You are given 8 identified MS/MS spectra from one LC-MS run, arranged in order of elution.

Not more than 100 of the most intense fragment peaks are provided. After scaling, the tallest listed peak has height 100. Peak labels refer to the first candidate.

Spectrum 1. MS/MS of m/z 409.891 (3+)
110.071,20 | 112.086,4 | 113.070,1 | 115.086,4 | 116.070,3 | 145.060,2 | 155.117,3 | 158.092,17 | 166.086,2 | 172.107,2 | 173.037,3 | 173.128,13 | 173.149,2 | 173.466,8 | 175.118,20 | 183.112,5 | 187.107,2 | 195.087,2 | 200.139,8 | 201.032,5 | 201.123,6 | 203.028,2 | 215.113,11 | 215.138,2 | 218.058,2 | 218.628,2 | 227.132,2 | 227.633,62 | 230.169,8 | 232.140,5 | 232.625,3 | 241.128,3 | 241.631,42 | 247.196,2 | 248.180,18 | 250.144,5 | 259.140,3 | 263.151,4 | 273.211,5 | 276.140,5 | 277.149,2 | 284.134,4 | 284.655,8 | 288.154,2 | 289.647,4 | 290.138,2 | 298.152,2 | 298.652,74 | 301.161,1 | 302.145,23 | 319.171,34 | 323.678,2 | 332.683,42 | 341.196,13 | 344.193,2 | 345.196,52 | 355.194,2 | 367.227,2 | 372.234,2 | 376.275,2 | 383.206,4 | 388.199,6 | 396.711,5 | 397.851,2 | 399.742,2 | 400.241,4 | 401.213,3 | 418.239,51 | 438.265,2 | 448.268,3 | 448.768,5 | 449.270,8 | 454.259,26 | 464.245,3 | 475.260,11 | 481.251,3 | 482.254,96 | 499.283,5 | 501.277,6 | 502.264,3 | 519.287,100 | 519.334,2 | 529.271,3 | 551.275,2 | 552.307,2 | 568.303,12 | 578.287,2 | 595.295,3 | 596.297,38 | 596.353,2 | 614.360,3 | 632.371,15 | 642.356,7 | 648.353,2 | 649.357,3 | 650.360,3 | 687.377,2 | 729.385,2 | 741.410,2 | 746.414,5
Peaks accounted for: 519.287 -> y5, 482.254 -> b2, 298.652 -> b3++, 345.196 -> b1, 418.239 -> y4, 241.631 -> b2++, 596.297 -> b3, 319.171 -> y3, 454.259 -> a2, 302.145 -> y3-NH3, 110.071 -> immonium H, 175.118 -> y1, 158.092 -> y1-NH3, 632.371 -> y6, 173.128 -> int(TV-CO), 568.303 -> a3, 215.113 -> y2-NH3, 230.169 -> intact tag, 501.277 -> y5-H2O, 201.123 -> int(TV), 746.414 -> y7, 183.112 -> int(TV-H2O), 232.140 -> y2, 396.711 -> b5-H2O++, 112.086 -> immonium R-NH3, 289.647 -> b3-H2O++, 401.213 -> y4-NH3, 502.264 -> y5-NH3, 232.625 -> b2-H2O++, 464.245 -> b2-H2O, 614.360 -> y6-H2O, 187.107 -> int(VS), 145.060 -> int(SG), 290.138 -> b3-NH3++, 578.287 -> b3-H2O, 215.138 -> int(IT), 729.385 -> y7-NH3, 288.154 -> int(TVS), 355.194 -> b4++, 301.161 -> y3-H2O
Candidates:
- (tmt)-DHNITVSGR - 0.99
Modified residues: a TMT 6/10/11-plex tag on the N-terminus
Monoisotopic mass: 1226.6570 Da

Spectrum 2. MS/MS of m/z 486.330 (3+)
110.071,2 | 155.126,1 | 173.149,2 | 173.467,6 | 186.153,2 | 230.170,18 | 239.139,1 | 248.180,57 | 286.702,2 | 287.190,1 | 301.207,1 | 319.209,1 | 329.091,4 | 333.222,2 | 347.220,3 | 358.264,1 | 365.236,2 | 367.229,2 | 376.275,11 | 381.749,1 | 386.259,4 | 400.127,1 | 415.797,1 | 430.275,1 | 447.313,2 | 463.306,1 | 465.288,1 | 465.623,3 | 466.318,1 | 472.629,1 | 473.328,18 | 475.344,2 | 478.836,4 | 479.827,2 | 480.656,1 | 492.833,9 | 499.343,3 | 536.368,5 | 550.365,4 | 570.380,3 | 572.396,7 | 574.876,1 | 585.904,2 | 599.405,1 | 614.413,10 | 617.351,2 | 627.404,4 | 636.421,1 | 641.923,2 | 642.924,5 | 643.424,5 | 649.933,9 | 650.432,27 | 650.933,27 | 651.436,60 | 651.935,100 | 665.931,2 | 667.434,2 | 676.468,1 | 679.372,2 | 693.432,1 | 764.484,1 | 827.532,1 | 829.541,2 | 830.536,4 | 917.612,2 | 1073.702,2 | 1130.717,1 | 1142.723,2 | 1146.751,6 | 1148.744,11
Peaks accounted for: 473.328 -> y2, 230.170 -> intact tag, 376.275 -> y1, 492.833 -> b5++, 536.368 -> y5++, 386.259 -> b2, 627.404 -> b4, 499.343 -> b3, 585.904 -> y6++, 479.827 -> y4++, 287.190 -> b1, 358.264 -> a2, 480.656 -> precursor-NH3+++, 415.797 -> y3++, 599.405 -> a4
Candidates:
- (tmt)-GVLQK(tmt)PK(tmt) - 0.90
Modified residues: a TMT 6/10/11-plex tag on the N-terminus, a TMT 6/10/11-plex tag on K5 and a TMT 6/10/11-plex tag on K7
Monoisotopic mass: 1455.9746 Da

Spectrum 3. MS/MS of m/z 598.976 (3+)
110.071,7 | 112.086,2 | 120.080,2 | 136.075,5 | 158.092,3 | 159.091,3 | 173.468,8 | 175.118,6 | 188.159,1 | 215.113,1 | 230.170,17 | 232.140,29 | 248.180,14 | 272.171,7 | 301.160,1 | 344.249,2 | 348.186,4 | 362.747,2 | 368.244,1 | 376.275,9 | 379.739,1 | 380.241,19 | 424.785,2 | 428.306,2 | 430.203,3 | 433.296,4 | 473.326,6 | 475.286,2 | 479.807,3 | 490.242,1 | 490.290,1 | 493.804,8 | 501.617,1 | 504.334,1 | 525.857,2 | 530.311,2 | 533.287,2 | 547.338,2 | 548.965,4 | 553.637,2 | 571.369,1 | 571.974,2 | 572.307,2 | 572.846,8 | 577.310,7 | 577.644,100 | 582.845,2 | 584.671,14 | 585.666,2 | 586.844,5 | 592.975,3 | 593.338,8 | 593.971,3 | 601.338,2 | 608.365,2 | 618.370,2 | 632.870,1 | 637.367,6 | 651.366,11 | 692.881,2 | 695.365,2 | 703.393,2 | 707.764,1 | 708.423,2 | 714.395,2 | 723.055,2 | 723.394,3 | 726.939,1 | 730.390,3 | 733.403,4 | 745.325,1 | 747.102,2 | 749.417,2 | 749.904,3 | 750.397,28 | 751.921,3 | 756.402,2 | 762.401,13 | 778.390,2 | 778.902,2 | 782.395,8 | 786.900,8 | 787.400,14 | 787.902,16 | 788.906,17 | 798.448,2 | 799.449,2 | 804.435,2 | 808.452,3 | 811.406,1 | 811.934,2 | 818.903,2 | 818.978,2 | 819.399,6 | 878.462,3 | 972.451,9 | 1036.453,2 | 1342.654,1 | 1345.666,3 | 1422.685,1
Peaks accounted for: 577.644 -> precursor-CH4SO+++, 232.140 -> y2, 380.241 -> b3++, 230.170 -> intact tag, 651.366 -> b8++, 972.451 -> y9-CH4SO, 782.395 -> b10++, 493.804 -> b6++, 175.118 -> y1, 586.844 -> b7++, 158.092 -> y1-NH3, 159.091 -> immonium W, 430.203 -> y4-CH4SO, 592.975 -> precursor-H2O+++, 1036.453 -> y9, 112.086 -> immonium R-NH3, 215.113 -> y2-NH3, 745.325 -> y6-CH4SO
Candidates:
- (tmt)-GK(tmt)DGGLWEM(ox)DGR - 0.95
Modified residues: a TMT 6/10/11-plex tag on the N-terminus, a TMT 6/10/11-plex tag on K2 and oxidation on M9
Monoisotopic mass: 1793.9136 Da

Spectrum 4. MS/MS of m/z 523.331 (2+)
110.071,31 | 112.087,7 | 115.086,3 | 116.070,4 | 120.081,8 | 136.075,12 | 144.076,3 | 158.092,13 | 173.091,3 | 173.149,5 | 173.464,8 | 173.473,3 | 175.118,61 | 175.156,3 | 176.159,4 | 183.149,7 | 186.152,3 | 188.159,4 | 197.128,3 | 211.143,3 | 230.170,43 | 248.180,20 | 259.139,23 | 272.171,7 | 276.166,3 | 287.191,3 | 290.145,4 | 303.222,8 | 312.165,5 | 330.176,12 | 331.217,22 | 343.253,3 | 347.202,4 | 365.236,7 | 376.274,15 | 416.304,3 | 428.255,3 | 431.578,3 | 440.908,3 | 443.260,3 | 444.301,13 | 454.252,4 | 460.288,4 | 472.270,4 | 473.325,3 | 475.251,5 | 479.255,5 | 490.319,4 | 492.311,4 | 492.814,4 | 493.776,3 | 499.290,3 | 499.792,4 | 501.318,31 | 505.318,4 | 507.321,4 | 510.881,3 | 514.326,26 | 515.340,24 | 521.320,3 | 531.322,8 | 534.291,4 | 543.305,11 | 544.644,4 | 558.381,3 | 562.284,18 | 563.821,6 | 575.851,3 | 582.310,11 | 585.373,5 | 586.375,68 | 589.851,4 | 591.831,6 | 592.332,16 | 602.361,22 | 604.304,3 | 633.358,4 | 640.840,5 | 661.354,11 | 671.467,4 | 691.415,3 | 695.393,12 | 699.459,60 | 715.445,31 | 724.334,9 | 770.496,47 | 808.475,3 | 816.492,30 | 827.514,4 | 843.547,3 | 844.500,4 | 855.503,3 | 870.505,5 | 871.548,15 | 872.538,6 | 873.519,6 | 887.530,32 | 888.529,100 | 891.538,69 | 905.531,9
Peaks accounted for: 586.375 -> b4, 175.118 -> y1, 699.459 -> b5, 770.496 -> b6, 230.170 -> intact tag, 715.445 -> y7, 514.326 -> precursor-H2O++, 515.340 -> b3, 259.139 -> y2-NH3, 331.217 -> b1, 602.361 -> y6, 871.548 -> b7, 158.092 -> y1-NH3, 444.301 -> b2, 330.176 -> y3-NH3, 303.222 -> a1, 531.322 -> y5, 112.087 -> immonium R-NH3, 671.467 -> a5, 460.288 -> y4, 347.202 -> y3, 276.166 -> y2, 558.381 -> a4, 843.547 -> a7, 416.304 -> a2, 443.260 -> y4-NH3
Candidates:
- (tmt)-TLAALATR - 0.99
Modified residues: a TMT 6/10/11-plex tag on the N-terminus
Monoisotopic mass: 1044.6494 Da

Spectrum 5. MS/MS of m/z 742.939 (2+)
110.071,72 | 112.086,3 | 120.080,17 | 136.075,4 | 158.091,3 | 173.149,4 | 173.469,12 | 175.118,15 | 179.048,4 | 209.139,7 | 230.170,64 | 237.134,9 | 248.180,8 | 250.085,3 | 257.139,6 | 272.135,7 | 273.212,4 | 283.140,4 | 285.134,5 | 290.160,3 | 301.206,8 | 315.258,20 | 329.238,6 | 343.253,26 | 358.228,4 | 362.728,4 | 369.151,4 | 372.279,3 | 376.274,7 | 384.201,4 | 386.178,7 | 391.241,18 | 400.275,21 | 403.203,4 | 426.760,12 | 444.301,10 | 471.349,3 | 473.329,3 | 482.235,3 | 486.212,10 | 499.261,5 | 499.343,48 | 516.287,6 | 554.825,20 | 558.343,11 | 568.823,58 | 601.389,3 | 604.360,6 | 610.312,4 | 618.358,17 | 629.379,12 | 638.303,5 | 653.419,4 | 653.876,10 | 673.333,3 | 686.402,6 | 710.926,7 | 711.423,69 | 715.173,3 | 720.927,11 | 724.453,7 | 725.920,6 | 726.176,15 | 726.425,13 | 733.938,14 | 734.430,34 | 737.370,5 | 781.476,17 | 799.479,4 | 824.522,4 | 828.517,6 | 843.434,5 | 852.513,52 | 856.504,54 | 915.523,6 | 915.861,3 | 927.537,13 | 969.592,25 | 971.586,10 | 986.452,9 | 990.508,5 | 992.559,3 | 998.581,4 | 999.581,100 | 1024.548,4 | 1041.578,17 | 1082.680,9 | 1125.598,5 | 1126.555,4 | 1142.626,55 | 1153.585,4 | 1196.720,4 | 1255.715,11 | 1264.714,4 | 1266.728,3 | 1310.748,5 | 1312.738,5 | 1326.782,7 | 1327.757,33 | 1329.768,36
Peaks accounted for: 230.170 -> intact tag, 1142.626 -> y11, 856.504 -> b7, 734.430 -> precursor-NH3++, 343.253 -> b1, 969.592 -> b8, 315.258 -> a1, 1041.578 -> y10, 175.118 -> y1, 733.938 -> precursor-H2O++, 927.537 -> y9, 629.379 -> b4, 558.343 -> b3, 444.301 -> b2, 1082.680 -> b9, 386.178 -> y3-NH3, 272.135 -> y2-NH3, 828.517 -> a7, 516.287 -> y4, 686.402 -> b5, 499.261 -> y4-NH3, 1125.598 -> y11-NH3, 1196.720 -> b10, 799.479 -> y7, 1024.548 -> y10-NH3, 403.203 -> y3, 601.389 -> a4, 158.091 -> y1-NH3, 112.086 -> immonium R-NH3
Candidates:
- (tmt)-ITNAGGLILNNR - 0.99
Modified residues: a TMT 6/10/11-plex tag on the N-terminus
Monoisotopic mass: 1483.8674 Da

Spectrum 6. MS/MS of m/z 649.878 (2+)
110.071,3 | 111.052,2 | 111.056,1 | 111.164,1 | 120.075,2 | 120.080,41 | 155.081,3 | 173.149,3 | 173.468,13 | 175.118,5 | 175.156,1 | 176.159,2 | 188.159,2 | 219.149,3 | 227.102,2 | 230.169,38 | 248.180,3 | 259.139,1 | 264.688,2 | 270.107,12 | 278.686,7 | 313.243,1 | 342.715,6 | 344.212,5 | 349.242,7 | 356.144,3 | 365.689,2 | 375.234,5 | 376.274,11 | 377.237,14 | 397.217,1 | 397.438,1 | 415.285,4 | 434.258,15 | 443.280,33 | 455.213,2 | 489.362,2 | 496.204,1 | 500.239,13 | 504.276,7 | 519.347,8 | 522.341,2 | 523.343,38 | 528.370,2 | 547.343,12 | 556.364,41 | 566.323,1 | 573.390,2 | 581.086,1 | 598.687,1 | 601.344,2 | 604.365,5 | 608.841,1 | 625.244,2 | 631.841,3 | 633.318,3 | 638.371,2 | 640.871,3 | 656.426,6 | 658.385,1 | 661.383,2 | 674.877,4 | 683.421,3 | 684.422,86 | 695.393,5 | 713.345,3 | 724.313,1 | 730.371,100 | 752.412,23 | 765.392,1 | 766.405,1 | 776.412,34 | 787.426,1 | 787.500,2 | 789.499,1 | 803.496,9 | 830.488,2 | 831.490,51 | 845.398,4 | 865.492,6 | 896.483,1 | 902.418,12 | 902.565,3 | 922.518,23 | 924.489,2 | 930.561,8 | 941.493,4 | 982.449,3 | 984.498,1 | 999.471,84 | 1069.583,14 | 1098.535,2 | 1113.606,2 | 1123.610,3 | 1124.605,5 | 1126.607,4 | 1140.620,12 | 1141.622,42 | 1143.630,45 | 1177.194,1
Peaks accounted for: 120.080 -> immonium F, 523.343 -> y2, 230.169 -> intact tag, 776.412 -> b6, 922.518 -> y7, 752.412 -> y5, 434.258 -> b2, 377.237 -> b1, 547.343 -> b3, 376.274 -> y1, 519.347 -> a3, 349.242 -> a1, 865.492 -> y6, 695.393 -> y4, 604.365 -> b4, 640.871 -> precursor-H2O++, 661.383 -> b5, 638.371 -> y3
Candidates:
- (tmt)-FGIGGDFK(tmt) - 0.99
Modified residues: a TMT 6/10/11-plex tag on the N-terminus and a TMT 6/10/11-plex tag on K8
Monoisotopic mass: 1297.7436 Da

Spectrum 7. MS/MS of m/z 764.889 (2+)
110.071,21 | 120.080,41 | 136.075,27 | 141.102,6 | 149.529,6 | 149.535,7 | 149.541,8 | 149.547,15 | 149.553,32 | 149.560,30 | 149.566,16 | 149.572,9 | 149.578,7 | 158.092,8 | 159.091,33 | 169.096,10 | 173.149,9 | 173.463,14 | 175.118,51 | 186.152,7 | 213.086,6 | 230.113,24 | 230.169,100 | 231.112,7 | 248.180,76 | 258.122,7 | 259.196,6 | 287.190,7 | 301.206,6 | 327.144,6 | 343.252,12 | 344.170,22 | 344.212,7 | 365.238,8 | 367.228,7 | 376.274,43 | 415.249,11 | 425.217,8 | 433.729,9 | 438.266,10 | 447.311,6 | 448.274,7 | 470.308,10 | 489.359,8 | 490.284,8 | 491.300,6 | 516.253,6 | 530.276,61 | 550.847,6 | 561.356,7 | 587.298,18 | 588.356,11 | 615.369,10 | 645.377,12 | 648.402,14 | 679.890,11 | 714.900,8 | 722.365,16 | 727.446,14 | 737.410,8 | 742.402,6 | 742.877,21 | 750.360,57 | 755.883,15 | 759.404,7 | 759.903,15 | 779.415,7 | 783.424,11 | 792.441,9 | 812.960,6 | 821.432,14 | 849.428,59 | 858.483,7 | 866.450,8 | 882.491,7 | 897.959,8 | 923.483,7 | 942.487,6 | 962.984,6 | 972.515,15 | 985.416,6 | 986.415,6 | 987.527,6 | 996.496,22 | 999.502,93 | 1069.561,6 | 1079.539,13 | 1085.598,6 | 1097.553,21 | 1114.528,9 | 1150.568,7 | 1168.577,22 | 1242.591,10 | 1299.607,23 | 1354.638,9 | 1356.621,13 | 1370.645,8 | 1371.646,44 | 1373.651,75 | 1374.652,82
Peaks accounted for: 230.169 -> intact tag, 999.502 -> y8, 530.276 -> b4, 849.428 -> b7, 750.360 -> b6, 175.118 -> y1, 120.080 -> immonium F, 159.091 -> immonium W, 136.075 -> immonium Y, 1168.577 -> b10, 996.496 -> b8, 344.170 -> y2-NH3, 1097.553 -> b9, 587.298 -> b5, 722.365 -> a6, 755.883 -> precursor-H2O++, 821.432 -> a7, 1079.539 -> b9-H2O, 415.249 -> b3, 1242.591 -> y11, 1114.528 -> y9, 158.092 -> y1-NH3, 344.212 -> b2, 287.190 -> b1, 1150.568 -> b10-H2O, 779.415 -> y6, 942.487 -> y7, 516.253 -> y4-NH3, 259.196 -> a1
Candidates:
- (tmt)-GGADGYVFTAWR - 0.99
Modified residues: a TMT 6/10/11-plex tag on the N-terminus
Monoisotopic mass: 1527.7673 Da

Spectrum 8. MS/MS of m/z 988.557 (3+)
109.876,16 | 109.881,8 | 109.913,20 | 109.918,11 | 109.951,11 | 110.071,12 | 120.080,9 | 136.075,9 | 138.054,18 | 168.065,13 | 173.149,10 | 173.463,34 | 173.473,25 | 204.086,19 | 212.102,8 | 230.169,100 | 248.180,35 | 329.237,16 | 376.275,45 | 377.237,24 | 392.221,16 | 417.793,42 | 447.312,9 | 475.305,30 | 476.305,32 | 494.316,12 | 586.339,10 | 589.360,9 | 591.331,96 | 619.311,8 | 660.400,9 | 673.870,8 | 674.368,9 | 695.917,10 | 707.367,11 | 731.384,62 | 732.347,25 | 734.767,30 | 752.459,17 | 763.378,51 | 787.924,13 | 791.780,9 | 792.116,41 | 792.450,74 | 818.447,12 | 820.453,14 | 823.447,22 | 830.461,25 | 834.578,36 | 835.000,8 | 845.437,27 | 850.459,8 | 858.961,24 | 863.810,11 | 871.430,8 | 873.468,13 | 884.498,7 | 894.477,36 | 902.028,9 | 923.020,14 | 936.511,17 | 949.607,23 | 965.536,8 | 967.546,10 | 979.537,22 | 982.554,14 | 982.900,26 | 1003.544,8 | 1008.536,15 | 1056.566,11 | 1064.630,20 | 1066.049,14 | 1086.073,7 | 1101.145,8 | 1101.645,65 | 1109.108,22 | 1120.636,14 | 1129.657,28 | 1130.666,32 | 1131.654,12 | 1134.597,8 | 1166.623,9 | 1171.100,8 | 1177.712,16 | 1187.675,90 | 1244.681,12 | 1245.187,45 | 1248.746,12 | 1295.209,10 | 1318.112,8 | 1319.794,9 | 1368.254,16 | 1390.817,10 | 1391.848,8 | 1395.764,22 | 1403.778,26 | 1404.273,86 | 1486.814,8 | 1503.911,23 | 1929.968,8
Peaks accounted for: 230.169 -> intact tag, 1187.675 -> y16++, 792.450 -> y16+++ 13C, 1101.645 -> y14++, 376.275 -> y1, 417.793 -> y3++, 792.116 -> y16+++, 834.578 -> y3, 476.305 -> b2, 475.305 -> y4++, 377.237 -> b1, 949.607 -> y4, 1503.911 -> y10, 1064.630 -> y5, 752.459 -> y10++, 1177.712 -> y6, 982.554 -> precursor-H2O+++, 923.020 -> y13++, 1248.746 -> y7, 1244.681 -> y17++, 1390.817 -> y9, 695.917 -> y9++, 660.400 -> y8++, 120.080 -> immonium F, 589.360 -> y6++, 1319.794 -> y8
Candidates:
- (tmt)-FVNGDK(tmt)PEDIAAAIDDK(tmt)TK(tmt) - 0.90
Modified residues: a TMT 6/10/11-plex tag on the N-terminus, a TMT 6/10/11-plex tag on K6, a TMT 6/10/11-plex tag on K17 and a TMT 6/10/11-plex tag on K19
Monoisotopic mass: 2962.6787 Da

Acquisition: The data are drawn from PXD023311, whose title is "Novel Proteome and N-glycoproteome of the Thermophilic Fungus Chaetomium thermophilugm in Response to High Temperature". The sample originates from Thermochaetoides thermophila. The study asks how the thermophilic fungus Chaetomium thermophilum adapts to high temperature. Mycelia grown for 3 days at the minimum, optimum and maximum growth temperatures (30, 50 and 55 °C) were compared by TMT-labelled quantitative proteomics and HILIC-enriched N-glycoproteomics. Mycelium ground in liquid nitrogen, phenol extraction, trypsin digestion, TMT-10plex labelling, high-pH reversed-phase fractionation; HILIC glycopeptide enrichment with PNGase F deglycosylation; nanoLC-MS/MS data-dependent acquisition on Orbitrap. The sample: strain: CGMCC 3.17990; material: mycelium; medium: CCM medium; time: 3 days growth; temperature: 30, 50 and 55 °C mixed in one TMT set; fraction: 14. Digestion was done with trypsin. Data were collected with HCD fragmentation on Q Exactive Plus.